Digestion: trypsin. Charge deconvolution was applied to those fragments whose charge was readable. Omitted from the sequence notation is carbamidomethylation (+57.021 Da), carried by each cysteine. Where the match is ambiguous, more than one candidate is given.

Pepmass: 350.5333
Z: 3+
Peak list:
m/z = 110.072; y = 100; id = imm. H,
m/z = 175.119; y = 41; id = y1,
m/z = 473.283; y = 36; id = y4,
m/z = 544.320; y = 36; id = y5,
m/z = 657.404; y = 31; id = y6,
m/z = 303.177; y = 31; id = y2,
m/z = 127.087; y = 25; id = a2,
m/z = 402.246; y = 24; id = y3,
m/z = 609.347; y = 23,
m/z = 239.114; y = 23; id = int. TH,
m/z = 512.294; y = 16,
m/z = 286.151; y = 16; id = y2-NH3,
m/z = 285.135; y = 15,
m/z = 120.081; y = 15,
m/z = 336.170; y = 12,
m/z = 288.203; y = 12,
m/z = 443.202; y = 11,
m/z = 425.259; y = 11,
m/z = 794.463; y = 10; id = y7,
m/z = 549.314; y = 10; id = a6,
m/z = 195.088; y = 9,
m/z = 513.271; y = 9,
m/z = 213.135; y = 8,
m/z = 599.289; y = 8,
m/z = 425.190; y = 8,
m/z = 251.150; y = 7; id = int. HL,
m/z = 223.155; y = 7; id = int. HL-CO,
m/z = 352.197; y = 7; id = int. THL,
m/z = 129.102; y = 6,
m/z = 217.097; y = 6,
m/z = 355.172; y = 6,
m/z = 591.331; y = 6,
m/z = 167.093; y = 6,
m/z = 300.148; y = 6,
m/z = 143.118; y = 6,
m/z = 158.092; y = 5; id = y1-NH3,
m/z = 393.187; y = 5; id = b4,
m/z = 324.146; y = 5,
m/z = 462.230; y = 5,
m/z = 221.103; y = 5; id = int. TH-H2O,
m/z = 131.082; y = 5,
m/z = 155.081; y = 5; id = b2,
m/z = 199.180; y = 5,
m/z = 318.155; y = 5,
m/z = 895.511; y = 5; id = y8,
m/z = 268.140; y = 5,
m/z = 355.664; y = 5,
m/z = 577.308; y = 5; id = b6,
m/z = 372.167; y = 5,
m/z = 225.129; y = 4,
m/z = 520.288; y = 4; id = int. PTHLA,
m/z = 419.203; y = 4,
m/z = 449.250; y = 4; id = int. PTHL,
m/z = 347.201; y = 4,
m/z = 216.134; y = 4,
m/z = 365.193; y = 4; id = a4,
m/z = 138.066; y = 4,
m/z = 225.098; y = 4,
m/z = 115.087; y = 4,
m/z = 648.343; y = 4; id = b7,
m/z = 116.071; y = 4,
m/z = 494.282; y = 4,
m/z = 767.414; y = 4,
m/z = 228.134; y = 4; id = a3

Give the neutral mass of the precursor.
The m/z less the proton mass (1.00728), all multiplied by 3, is 1048.578 Da.

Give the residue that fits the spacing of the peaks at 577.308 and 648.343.
The residue matching the gap of 71.035 is alanine (A), residue mass 71.037.

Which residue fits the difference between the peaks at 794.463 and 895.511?
The interval measures 101.048 and matches threonine (T), residue mass 101.048.

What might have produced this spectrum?
GPTHLAAVQR, almost certain, 99%

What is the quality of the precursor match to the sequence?
Calc. m/z 350.5332, error +0.3 ppm.